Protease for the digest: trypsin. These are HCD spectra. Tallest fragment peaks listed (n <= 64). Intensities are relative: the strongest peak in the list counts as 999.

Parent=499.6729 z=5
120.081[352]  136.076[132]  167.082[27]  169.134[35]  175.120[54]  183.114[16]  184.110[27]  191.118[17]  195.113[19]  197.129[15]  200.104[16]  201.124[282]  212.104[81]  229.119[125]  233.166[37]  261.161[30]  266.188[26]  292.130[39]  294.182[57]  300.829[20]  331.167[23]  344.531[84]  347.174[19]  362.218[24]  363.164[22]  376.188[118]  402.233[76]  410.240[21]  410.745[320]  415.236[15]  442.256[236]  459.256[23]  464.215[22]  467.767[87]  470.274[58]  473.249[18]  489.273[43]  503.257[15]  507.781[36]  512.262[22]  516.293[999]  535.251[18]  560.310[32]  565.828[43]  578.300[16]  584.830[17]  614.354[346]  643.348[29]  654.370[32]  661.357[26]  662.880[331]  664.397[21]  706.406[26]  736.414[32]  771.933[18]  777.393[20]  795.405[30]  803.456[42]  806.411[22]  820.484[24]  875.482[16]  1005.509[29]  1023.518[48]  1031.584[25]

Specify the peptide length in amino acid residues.
The peptide is 22 residues long.

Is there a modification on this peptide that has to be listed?
None to report.

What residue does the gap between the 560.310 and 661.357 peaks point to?
Subtraction gives 101.047, which matches the residue mass of threonine (T) (101.048).

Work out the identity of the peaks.
175.120: y1; 470.274: y4; 362.218: y6++; 820.484: y7; 410.745: y7++; 467.767: y8++; 1031.584: y9; 516.293: y9++; 344.531: y9+++; 565.828: y10++; 614.354: y11++; 662.880: y12++; 442.256: y12+++; 736.414: y13++; 771.933: y14++; 229.119: b2; 376.188: b3; 489.273: b4; 560.310: b5; 661.357: b6; 1023.518: b9; 706.406: y6-NH3; 803.456: y7-NH3; 402.233: y7-NH3++; 459.256: y8-NH3++; 507.781: y9-NH3++; 654.370: y12-NH3++; 643.348: b6-H2O; 806.411: b7-H2O; 1005.509: b9-H2O; 201.124: a2; 169.134: int PV-CO; 184.110: int PN-CO; 195.113: int PP; 197.129: int PV; 200.104: int QA; 212.104: int PN; 233.166: int LF-CO; 261.161: int LF; 292.130: int YQ; 294.182: int PPV; 347.174: int QAF; 464.215: int ATYQ; 120.081: Imm-F; 136.076: Imm-Y

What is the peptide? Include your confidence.
DLFIATYQAFPPVPNPPRPPTR - very high, 99%

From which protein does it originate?
Beta-arrestin-2 (ARRB2, P32121), residues 79 to 100.

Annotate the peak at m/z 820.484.
Ion y7 is the peak at m/z 820.484: the last 7 residues (PPRPPTR), charge 1+.

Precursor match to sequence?
Theoretical m/z 499.6706; mass error +4.5 ppm.